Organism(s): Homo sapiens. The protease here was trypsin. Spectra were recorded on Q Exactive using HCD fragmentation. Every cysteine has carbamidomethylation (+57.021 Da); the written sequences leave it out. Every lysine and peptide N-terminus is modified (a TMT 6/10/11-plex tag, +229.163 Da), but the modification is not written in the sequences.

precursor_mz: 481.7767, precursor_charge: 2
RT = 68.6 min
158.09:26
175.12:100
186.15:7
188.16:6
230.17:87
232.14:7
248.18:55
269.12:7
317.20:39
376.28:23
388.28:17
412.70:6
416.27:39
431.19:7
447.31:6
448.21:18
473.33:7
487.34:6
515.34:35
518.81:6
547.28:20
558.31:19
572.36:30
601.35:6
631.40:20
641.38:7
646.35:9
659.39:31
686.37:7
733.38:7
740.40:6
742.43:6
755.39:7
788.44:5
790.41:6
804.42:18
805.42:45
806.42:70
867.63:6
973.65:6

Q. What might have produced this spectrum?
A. SVVGSER
Confidence in the match: 0.99

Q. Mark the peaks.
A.
- 175.12: y1
- 448.21: y4
- 547.28: y5
- 646.35: y6
- 317.20: b1
- 416.27: b2
- 515.34: b3
- 572.36: b4
- 659.39: b5
- 788.44: b6
- 158.09: y1-NH3
- 431.19: y4-NH3
- 641.38: b5-H2O
- 388.28: a2
- 487.34: a3
- 631.40: a5
- 230.17: tag ion

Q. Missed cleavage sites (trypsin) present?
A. None were missed.